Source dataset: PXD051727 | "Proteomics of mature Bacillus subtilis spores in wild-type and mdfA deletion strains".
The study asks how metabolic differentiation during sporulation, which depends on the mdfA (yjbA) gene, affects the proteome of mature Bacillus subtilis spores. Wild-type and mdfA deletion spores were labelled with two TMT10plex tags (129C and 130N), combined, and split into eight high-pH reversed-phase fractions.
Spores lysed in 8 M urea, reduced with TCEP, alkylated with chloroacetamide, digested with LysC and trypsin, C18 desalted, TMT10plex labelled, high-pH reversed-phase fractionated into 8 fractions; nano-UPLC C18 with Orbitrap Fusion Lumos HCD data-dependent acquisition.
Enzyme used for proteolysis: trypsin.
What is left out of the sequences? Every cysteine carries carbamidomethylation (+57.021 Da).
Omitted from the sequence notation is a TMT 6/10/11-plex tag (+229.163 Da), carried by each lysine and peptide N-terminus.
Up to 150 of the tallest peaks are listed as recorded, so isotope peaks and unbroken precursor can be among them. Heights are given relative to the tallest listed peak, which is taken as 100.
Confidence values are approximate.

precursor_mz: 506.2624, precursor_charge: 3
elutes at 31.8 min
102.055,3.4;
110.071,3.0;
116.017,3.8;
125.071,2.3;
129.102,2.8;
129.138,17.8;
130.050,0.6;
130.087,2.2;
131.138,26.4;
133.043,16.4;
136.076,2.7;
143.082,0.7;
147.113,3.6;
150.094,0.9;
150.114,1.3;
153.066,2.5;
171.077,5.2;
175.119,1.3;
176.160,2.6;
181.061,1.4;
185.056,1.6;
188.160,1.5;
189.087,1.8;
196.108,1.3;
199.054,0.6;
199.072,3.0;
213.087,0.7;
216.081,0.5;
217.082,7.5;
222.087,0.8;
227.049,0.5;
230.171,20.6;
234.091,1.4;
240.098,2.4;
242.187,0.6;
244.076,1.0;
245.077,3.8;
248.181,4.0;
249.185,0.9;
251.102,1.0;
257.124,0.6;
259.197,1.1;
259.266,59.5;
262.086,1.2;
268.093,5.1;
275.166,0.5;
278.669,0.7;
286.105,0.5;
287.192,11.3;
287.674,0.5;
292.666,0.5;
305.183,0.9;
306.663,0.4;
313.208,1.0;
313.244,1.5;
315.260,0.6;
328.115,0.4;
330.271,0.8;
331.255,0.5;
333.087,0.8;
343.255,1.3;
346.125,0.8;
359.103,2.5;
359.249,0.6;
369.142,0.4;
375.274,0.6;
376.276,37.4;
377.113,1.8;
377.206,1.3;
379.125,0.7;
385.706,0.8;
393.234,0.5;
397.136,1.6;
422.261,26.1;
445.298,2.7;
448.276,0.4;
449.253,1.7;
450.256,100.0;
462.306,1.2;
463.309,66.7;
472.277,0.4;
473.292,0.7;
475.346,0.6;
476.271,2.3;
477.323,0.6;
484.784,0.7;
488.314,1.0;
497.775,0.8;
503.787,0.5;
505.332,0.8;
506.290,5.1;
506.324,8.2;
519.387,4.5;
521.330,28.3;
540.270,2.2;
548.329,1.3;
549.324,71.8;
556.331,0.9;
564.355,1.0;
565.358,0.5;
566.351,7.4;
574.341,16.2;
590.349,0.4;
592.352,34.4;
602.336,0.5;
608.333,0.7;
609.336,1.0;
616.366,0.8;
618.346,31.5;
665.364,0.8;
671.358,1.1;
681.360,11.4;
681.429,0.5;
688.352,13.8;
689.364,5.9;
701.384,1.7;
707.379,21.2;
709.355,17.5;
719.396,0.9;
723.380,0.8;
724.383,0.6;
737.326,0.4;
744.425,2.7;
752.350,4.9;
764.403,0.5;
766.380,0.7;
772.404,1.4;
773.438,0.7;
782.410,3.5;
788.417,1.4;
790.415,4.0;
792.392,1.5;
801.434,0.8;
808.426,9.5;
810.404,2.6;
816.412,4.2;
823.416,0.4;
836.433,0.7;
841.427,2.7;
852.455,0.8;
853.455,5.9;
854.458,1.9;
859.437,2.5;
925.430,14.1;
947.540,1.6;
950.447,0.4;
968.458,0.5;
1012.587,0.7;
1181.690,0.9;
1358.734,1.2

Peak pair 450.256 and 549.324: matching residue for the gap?
The distance between the peaks is 99.068, which fits the residue mass of valine (V), 99.068.

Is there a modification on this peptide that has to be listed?
The answer is no.

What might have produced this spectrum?
GYVCTDESK - very strong

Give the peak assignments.
* 376.276 = y1
* 463.309 = y2
* 592.352 = y3
* 707.379 = y4
* 808.426 = y5
* 968.458 = y6
* 287.192 = b1
* 450.256 = b2
* 549.324 = b3
* 709.355 = b4
* 810.404 = b5
* 925.430 = b6
* 359.249 = y1-17
* 445.298 = y2-18
* 574.341 = y3-18
* 287.674 = y3-18(2+)
* 689.364 = y4-18
* 790.415 = y5-18
* 950.447 = y6-18
* 792.392 = b5-18
* 259.197 = a1
* 422.261 = a2
* 521.330 = a3
* 681.360 = a4
* 782.410 = a5
* 189.087 = internal-TD-28
* 199.072 = internal-TD-18
* 217.082 = internal-TD
* 234.091 = internal-CT-28
* 244.076 = internal-CT-18
* 245.077 = internal-DE
* 262.086 = internal-CT
* 328.115 = internal-TDE-18
* 346.125 = internal-TDE
* 359.103 = internal-CTD-18
* 377.113 = internal-CTD
* 102.055 = immonium E
* 133.043 = immonium C(cam)
* 136.076 = immonium Y
* 230.171 = cleaved tag
* 129.138 = tag reporter
* 131.138 = tag reporter

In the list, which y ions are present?
y1, y2, y3, y4, y5 and y6.